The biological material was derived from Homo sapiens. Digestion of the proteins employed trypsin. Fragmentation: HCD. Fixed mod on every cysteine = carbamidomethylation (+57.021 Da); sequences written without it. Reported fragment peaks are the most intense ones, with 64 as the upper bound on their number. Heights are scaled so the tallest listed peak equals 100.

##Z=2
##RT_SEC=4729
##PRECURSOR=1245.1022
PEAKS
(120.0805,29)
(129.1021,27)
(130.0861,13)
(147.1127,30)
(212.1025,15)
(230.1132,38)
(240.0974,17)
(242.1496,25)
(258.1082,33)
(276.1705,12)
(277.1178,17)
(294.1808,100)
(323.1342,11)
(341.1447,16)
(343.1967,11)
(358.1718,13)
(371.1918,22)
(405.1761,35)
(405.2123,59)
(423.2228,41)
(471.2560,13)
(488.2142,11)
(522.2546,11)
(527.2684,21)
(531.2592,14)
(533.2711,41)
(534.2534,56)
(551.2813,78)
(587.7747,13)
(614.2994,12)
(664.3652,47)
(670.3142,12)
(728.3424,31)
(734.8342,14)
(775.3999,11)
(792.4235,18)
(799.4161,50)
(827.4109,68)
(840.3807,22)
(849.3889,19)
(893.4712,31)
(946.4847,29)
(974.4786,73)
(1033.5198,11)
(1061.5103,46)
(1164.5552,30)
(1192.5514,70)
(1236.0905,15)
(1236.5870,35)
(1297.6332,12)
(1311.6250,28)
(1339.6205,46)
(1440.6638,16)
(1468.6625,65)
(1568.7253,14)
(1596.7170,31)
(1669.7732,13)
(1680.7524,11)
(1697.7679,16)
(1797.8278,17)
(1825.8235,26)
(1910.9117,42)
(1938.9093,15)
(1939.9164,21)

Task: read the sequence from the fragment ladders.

For the precursor at m/z 1245.1022 in charge state 2+, the neutral mass is 2488.190 Da.

Here is the y series, read from the C-terminus and starting from water plus a proton (19.018):
y1 147.1127: +128.0949 = K
y2 294.1808: +147.0681 = F
y3 423.2228: +129.0420 = E
y4 551.2813: +128.0585 = Q
y5 664.3652: +113.0839 = L/I
y6 792.4235: +128.0583 = Q
y7 893.4712: +101.0477 = T
y ion 1297.6332: +404.1620 = an unassigned stretch
From the end of the y ladder to the whole peptide (MH+): 1191.56 = an unassigned stretch

Reading from the N-terminal end, the b series starts at a proton (1.007):
b ion 527.2684: +526.2611 = an unassigned stretch
b ion 614.2994: +87.0310 = S
b ion 728.3424: +114.0430 = N
b ion 827.4109: +99.0685 = V
b ion 974.4786: +147.0677 = F
b ion 1061.5103: +87.0317 = S
b ion 1192.5514: +131.0411 = M
b ion 1339.6205: +147.0691 = F
b ion 1468.6625: +129.0420 = E
b ion 1596.7170: +128.0545 = Q
b ion 1697.7679: +101.0509 = T
b ion 1825.8235: +128.0556 = Q
b ion 1938.9093: +113.0858 = L/I

Combined: [gap 526.2611]SNVFSMFEQTQLQEFK. These steps give only the mass of each gap. L = Leu or Ile.

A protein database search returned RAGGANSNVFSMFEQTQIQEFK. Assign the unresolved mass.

The gap of 526.2611 is RAGGAN, calculated 526.261.
Calculated mass 2488.181 Da; observed 2488.190 Da.

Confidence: almost certain
Ions assigned: 294.1808 -> y2+, 551.2813 -> y4+, 974.4786 -> b10+, 1192.5514 -> b12+, 827.4109 -> b9+, 1468.6625 -> b14+, 405.2123 -> y3-H2O+, 534.2534 -> y4-NH3+, 799.4161 -> a9+, 664.3652 -> y5+, 1339.6205 -> b13+, 1061.5103 -> b11+, 1910.9117 -> a18+, 533.2711 -> y4-H2O+, 423.2228 -> y3+, 230.1132 -> int(QT), 1236.5870 -> prec-NH3++, 405.1761 -> int(FEQ), 258.1082 -> int(EQ), 1596.7170 -> b15+, 728.3424 -> b8+, 893.4712 -> y7+, 1164.5552 -> a12+, 147.1127 -> y1+, 120.0805 -> imm. F, 946.4847 -> a10+, 1311.6250 -> a13+, 129.1021 -> y1-H2O+, 1825.8235 -> b17+, 242.1496 -> int(QI), 371.1918 -> int(IQE), 840.3807 -> b16-H2O++, 527.2684 -> b6+, 1939.9164 -> b18+ 13C, 849.3889 -> b16++, 792.4235 -> y6+, 1797.8278 -> a17+, 277.1178 -> int(FE), 240.0974 -> int(EQ-H2O), 1440.6638 -> a14+, 1697.7679 -> b16+, 1938.9093 -> b18+, 1236.0905 -> prec-H2O++, 212.1025 -> int(QT-H2O), 531.2592 -> b11++, 1568.7253 -> a15+, 734.8342 -> b14++, 1669.7732 -> a16+, 471.2560 -> int(QTQI), 587.7747 -> b12-H2O++, 358.1718 -> int(QTQ), 130.0861 -> y1-NH3+, 276.1705 -> y2-H2O+, 670.3142 -> b13++, 614.2994 -> b7+, 1297.6332 -> y10+, 522.2546 -> b11-H2O++, 775.3999 -> y6-NH3+, 343.1967 -> int(TQI), 1680.7524 -> b16-NH3+, 1033.5198 -> a11+